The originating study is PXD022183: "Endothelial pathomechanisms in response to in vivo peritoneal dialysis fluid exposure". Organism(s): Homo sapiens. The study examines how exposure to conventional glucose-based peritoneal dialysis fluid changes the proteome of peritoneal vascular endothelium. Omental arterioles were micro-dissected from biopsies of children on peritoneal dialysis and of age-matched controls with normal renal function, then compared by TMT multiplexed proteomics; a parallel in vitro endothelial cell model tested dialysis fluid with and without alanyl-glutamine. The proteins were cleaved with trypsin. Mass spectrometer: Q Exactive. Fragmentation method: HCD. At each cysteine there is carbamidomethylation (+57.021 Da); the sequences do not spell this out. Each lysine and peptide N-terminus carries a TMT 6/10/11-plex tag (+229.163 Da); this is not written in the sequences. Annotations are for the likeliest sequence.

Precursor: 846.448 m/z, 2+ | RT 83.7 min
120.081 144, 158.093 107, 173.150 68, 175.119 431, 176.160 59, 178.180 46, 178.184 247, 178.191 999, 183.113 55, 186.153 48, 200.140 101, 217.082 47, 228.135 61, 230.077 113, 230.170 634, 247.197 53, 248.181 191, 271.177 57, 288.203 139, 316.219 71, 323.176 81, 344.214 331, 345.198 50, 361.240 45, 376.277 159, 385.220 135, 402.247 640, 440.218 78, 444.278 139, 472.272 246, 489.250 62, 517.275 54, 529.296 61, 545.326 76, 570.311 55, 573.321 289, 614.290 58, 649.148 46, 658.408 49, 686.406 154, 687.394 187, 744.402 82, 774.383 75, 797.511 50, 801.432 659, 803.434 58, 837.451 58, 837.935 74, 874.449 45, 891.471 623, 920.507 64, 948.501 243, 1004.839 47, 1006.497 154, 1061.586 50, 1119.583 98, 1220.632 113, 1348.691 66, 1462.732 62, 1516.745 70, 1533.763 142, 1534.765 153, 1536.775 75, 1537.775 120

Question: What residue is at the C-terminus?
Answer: R (arginine).

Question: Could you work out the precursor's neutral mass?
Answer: The value is 1690.881 Da, the product of (m/z − 1.00728) and 2.

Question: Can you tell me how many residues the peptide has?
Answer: 12 residues.

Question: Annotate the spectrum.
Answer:
y1: 175.119
y2: 288.203
y3: 402.247
y4: 517.275
y6: 744.402
y7: 891.471
y8: 1006.497
y9: 1119.583
y10: 1220.632
y11: 1348.691
b1: 344.214
b2: 472.272
b3: 573.321
b4: 686.406
b5: 801.432
b6: 948.501
b7: 1061.586
y1-NH3: 158.093
y2-NH3: 271.177
y3-NH3: 385.220
y5-NH3: 614.290
y7-NH3: 874.449
a1: 316.219
a2: 444.278
a3: 545.326
a4: 658.408
a6: 920.507
parent-H2O++: 837.451
parent-NH3++: 837.935
internal-LN-CO: 200.140
internal-LN: 228.135
internal-ND: 230.077
Imm-F: 120.081
tag ion: 230.170

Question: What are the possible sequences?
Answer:
- NQTIDFLNDNIR: 0.99